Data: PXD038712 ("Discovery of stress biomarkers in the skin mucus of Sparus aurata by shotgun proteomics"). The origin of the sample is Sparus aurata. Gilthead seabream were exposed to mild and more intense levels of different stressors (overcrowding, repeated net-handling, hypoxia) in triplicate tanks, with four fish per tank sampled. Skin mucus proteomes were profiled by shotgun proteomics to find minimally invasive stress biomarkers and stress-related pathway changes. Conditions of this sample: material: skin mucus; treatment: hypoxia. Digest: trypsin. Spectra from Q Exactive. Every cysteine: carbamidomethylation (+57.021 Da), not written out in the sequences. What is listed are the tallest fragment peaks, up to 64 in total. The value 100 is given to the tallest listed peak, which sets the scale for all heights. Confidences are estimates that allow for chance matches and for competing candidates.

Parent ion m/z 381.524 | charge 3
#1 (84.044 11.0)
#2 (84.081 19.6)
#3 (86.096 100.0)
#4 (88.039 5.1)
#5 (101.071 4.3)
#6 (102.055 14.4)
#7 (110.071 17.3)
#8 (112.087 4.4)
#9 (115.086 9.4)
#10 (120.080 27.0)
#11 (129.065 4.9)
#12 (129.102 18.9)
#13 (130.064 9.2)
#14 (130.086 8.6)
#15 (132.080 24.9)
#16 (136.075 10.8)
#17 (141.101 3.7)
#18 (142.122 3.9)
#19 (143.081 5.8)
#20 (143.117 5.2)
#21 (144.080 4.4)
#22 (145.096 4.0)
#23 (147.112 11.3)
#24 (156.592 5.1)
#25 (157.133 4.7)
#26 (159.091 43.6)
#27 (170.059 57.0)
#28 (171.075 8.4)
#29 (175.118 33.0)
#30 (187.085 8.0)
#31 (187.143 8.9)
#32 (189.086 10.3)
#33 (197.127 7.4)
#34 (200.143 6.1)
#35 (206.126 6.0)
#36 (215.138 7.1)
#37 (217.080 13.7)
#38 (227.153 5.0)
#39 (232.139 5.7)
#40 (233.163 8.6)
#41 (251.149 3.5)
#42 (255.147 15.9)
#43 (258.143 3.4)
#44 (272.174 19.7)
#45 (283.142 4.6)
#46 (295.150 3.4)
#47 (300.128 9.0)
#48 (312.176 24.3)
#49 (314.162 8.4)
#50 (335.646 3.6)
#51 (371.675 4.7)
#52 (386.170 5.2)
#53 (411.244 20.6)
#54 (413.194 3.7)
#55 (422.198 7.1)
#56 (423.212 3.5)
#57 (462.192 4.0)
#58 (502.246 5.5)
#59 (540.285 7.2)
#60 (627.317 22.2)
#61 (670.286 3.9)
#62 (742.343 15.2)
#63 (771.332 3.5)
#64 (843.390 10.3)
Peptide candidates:
* WITDSEVHR (0.99)
Modifications: none
Formula: C50H75N15O16
Matched intensity: 56%
Backbone bonds with an ion: 7 of 8
Measured neutral mass: 1141.550 Da
Matched peaks:
#1 (84.044 11.0) immonium E-H2O
#2 (84.081 19.6) none
#3 (86.096 100.0) immonium L/I
#4 (88.039 5.1) immonium D
#5 (101.071 4.3) none
#6 (102.055 14.4) immonium E
#7 (110.071 17.3) immonium H
#8 (112.087 4.4) immonium R-NH3
#9 (115.086 9.4) none
#10 (120.080 27.0) none
#11 (129.065 4.9) none
#12 (129.102 18.9) none
#13 (130.064 9.2) none
#14 (130.086 8.6) none
#15 (132.080 24.9) none
#16 (136.075 10.8) none
#17 (141.101 3.7) none
#18 (142.122 3.9) none
#19 (143.081 5.8) none
#20 (143.117 5.2) none
#21 (144.080 4.4) none
#22 (145.096 4.0) none
#23 (147.112 11.3) none
#24 (156.592 5.1) y(2)^2+
#25 (157.133 4.7) none
#26 (159.091 43.6) immonium W
#27 (170.059 57.0) none
#28 (171.075 8.4) none
#29 (175.118 33.0) y(1)
#30 (187.085 8.0) none
#31 (187.143 8.9) int. IT-CO
#32 (189.086 10.3) int. TD-CO
#33 (197.127 7.4) int. IT-H2O
#34 (200.143 6.1) none
#35 (206.126 6.0) y(3)^2+
#36 (215.138 7.1) int. IT
#37 (217.080 13.7) int. TD
#38 (227.153 5.0) none
#39 (232.139 5.7) none
#40 (233.163 8.6) none
#41 (251.149 3.5) none
#42 (255.147 15.9) none
#43 (258.143 3.4) none
#44 (272.174 19.7) a(2)
#45 (283.142 4.6) none
#46 (295.150 3.4) y(2)-NH3
#47 (300.128 9.0) none
#48 (312.176 24.3) y(2)
#49 (314.162 8.4) y(5)^2+
#50 (335.646 3.6) none
#51 (371.675 4.7) y(6)^2+
#52 (386.170 5.2) none
#53 (411.244 20.6) y(3)
#54 (413.194 3.7) y(7)-H2O^2+
#55 (422.198 7.1) y(7)^2+
#56 (423.212 3.5) none
#57 (462.192 4.0) none
#58 (502.246 5.5) none
#59 (540.285 7.2) y(4)
#60 (627.317 22.2) y(5)
#61 (670.286 3.9) none
#62 (742.343 15.2) y(6)
#63 (771.332 3.5) none
#64 (843.390 10.3) y(7)